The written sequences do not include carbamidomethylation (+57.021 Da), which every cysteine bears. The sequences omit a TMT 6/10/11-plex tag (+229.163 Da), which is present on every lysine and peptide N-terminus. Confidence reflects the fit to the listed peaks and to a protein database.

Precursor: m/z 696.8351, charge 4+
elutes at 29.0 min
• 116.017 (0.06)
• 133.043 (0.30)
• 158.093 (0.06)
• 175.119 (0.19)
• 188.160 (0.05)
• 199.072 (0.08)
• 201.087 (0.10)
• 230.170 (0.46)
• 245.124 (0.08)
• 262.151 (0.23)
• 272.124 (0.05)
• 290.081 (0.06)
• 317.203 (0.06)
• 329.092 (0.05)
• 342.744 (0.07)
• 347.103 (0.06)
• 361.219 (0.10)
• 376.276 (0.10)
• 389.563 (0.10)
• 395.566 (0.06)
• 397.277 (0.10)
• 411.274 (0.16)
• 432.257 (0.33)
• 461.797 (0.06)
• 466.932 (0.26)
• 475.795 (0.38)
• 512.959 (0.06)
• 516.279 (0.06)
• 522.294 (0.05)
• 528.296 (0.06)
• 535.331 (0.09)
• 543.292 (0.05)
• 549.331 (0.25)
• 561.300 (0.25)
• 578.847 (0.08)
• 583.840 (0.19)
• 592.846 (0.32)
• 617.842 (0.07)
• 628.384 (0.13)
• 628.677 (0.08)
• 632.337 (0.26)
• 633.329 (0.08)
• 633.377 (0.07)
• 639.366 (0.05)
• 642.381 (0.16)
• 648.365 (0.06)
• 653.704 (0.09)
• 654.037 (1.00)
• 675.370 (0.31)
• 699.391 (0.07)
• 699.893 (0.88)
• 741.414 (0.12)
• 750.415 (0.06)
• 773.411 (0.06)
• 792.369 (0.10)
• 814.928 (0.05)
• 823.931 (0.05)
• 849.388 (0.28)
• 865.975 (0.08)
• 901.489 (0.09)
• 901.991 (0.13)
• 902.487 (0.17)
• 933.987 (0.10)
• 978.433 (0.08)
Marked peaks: 175.12 [y(1) +R] | 262.15 [y(2) +S] | 361.22 [y(3) +V] | 432.26 [y(4) +A] | 561.30 [y(5) +E] | 632.34 [y(6) +A] | 792.37 [y(7) +C] | 849.39 [y(8) +G] | 978.43 [y(9) +E] | 342.74 [b(2)^2 +PK] | 411.27 [b(3)^2 +H] | 475.80 [b(4)^2 +E] | 549.33 [b(5)^2 +F] | 592.85 [b(6)^2 +S] | 395.57 [b(6)^3] | 642.38 [b(7)^2 +V] | 699.89 [b(8)^2 +D] | 466.93 [b(8)^3] | 773.41 [b(9)^2 +M[+15.9949]] | 823.93 [b(10)^2 +T] | 158.09 [y(1)-NH3] | 245.12 [y(2)-NH3] | 543.29 [y(5)-H2O] | 583.84 [b(6)-H2O^2] | 633.38 [b(7)-H2O^2] | 814.93 [b(10)-H2O^2] | 201.09 [internal-AE] | 272.12 [internal-AEA] | 290.08 [internal-CE] | 329.09 [internal-CEG-H2O] | 347.10 [internal-CEG] | 133.04 [C(cam) immonium] | 230.17 [tag ion]
Call: PKHEFSVDM[+15.9949]TCEGCAEAVSR [99%]
Modified residues: oxidation on M9; Precursor mass error: +1.1 ppm; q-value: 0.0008; Stretches of unproven order: P1-K2

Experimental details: Source organism: Mus musculus. Conditions of this sample: strain: C57BL/6 background; material: tibialis anterior muscle; health: mixed: healthy and Duchenne muscular dystrophy models; time: 16 weeks of age; multiplexed genotypes: wild type, mdx, mdx52 (3 mice each); fraction: IEF fraction 71. enzyme=trypsin. How were the spectra acquired? On Q Exactive, using HCD.